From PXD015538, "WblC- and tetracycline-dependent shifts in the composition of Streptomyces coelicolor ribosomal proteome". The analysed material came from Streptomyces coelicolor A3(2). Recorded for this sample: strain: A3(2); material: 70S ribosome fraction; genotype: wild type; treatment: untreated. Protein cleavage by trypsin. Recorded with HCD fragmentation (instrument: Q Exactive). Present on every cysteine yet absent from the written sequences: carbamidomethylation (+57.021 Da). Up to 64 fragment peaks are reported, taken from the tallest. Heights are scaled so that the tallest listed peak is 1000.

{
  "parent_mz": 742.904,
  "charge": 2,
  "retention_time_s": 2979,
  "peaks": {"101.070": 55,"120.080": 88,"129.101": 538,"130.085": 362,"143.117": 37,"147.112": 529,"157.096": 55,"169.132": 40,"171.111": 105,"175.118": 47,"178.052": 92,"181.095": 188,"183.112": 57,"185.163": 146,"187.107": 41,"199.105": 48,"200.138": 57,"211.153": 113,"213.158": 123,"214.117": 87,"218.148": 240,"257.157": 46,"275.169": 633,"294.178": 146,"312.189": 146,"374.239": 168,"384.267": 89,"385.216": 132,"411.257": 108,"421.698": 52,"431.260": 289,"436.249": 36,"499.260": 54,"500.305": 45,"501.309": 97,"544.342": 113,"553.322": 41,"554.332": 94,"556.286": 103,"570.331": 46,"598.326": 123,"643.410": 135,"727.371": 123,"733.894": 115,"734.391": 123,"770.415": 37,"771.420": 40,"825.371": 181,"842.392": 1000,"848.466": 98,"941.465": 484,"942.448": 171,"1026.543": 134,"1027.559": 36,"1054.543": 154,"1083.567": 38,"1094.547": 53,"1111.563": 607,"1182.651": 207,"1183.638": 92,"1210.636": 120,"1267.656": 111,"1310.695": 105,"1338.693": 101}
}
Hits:
1. RVENVEDVLGVGAK, probability 0.99
Chemical formula: C63H109N19O22 | Calculated monoisotopic mass: 1483.7995 Da | Share of listed intensity explained: 76% | Bond coverage: 11 of 13 | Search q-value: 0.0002 | Neutral mass: 1483.793 Da | Order taken from the database: R1-E3
Assignments:
m/z 842.392: b7
m/z 275.169: y3
m/z 1111.563: b10
m/z 129.101: y1-H2O
m/z 147.112: y1
m/z 941.465: b8
m/z 130.085: y1-NH3
m/z 431.260: y5
m/z 218.148: y2
m/z 825.371: b7-NH3
m/z 374.239: y4
m/z 1054.543: b9
m/z 185.163: VL-CO internal
m/z 643.410: y7
m/z 385.216: b3
m/z 734.391: prec-NH3++
m/z 598.326: b5
m/z 727.371: b6
m/z 213.158: VL internal
m/z 1210.636: b11
m/z 733.894: prec-H2O++
m/z 544.342: y6
m/z 1267.656: b12
m/z 171.111: LG internal
m/z 1310.695: y13-H2O
m/z 556.286: b10++
m/z 1338.693: b13
m/z 214.117: NV internal
m/z 200.138: y2-H2O
m/z 157.096: GV internal
m/z 499.260: b4
m/z 1094.547: b10-NH3
m/z 421.698: b7++
m/z 257.157: y3-H2O
m/z 570.331: a5
m/z 1083.567: y11-NH3
m/z 143.117: LG-CO internal